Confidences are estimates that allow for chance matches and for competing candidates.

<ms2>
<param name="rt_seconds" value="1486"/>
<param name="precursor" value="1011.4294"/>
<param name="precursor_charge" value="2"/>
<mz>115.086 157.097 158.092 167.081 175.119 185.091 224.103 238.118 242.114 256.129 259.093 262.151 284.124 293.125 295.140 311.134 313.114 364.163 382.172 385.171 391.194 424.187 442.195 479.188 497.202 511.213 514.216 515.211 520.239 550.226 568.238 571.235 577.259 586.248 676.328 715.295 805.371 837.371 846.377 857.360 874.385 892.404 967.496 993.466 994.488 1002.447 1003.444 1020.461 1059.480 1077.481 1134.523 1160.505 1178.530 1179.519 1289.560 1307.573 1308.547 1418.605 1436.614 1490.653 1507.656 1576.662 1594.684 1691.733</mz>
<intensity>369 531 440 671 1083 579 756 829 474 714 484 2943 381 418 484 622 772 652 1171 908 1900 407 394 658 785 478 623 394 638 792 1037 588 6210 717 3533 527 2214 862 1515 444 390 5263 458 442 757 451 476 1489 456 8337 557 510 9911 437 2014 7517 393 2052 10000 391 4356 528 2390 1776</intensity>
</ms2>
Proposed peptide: ADSGPSAEETGQSEVGEESR, 0.99
Monoisotopic mass: 2020.8458 Da
Error: -0.7 ppm
Explained intensity: 88%
Backbone bonds with an ion: 16 of 19
From protein: RFTS domain-containing protein (TGME49_228120, S8GFS8)
Interpreted peaks:
* 157.097 = internal VG
* 158.092 = y(1)-17
* 167.081 = internal PS-18
* 175.119 = y(1)
* 185.091 = internal PS
* 224.103 = internal SGP-18
* 238.118 = internal PSA-18
* 242.114 = internal SGP
* 256.129 = internal PSA
* 259.093 = internal EE
* 262.151 = y(2)
* 313.114 = b(4)-18
* 385.171 = internal PSAE
* 391.194 = y(3)
* 497.202 = b(6)-18
* 514.216 = internal PSAEE
* 515.211 = b(6)
* 520.239 = y(4)
* 568.238 = b(7)-18
* 577.259 = y(5)
* 586.248 = b(7)
* 676.328 = y(6)
* 715.295 = b(8)
* 805.371 = y(7)
* 837.371 = y(16)-18^2+
* 846.377 = y(16)^2+
* 874.385 = y(8)-18
* 892.404 = y(8)
* 1002.447 = y(9)-18
* 1003.444 = y(9)-18 isotope
* 1020.461 = y(9)
* 1059.480 = y(10)-18
* 1077.481 = y(10)
* 1178.530 = y(11)
* 1289.560 = y(12)-18
* 1307.573 = y(12)
* 1418.605 = y(13)-18
* 1436.614 = y(13)
* 1507.656 = y(14)
* 1576.662 = y(15)-18
* 1594.684 = y(15)
* 1691.733 = y(16)

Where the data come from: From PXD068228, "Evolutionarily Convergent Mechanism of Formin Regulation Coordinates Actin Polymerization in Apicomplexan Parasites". Species: Toxoplasma gondii ME49. Conditions of this sample: strain: ME49; extract: in-gel tryptic digest. Cleavage enzyme: trypsin. The peptides were measured on Orbitrap Eclipse.